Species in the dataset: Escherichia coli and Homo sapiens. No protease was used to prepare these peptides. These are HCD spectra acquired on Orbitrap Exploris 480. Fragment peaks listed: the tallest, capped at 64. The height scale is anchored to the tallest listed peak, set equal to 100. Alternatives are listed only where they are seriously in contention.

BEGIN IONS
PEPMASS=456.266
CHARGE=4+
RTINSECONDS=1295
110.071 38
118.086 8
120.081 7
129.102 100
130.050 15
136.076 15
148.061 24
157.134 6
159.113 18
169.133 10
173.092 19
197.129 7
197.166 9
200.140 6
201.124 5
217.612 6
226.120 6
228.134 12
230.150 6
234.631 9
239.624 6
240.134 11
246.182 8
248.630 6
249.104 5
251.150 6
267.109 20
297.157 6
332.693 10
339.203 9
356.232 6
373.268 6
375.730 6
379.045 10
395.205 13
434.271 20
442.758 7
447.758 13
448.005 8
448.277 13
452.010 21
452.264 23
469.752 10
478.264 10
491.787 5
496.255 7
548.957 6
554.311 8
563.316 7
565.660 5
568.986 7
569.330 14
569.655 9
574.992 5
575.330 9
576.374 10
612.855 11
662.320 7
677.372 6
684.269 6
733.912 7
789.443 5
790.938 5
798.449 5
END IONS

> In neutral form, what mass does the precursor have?
Multiplying (m/z − 1.00728) by 4 gives a neutral mass of 1821.035 Da.

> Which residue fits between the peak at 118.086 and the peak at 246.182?
Observed 128.096, residue mass 128.095, matched to lysine (K).

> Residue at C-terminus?
Valine (V)

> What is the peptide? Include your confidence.
- KLNLENKDYKKTTKV [0.99]

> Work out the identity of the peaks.
118.086 -> y1+, 136.076 -> imm Y, 246.182 -> y2+, 339.203 -> b3-NH3+, 356.232 -> b3+, 434.271 -> y7++, 448.277 -> y4+, 452.010 -> prec-NH3++++, 452.264 -> prec-NH3++++ isotope, 469.752 -> b8-NH3++, 478.264 -> b8++, 491.787 -> y8++, 568.986 -> b14+++, 576.374 -> y5+, 612.855 -> y10++, 677.372 -> y11++, 733.912 -> y12++, 790.938 -> y13++

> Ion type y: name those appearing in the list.
y1, y2, y4, y5, y7, y8, y10, y11, y12 and y13.

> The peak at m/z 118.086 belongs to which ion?
m/z 118.086, ion y1+, the last residue (V), charge 1+.

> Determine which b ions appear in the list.
b3, b8 and b14.

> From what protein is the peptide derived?
Bifunctional glutamate/proline--tRNA ligase (EPRS1, P07814, Homo sapiens), residues 593 to 607.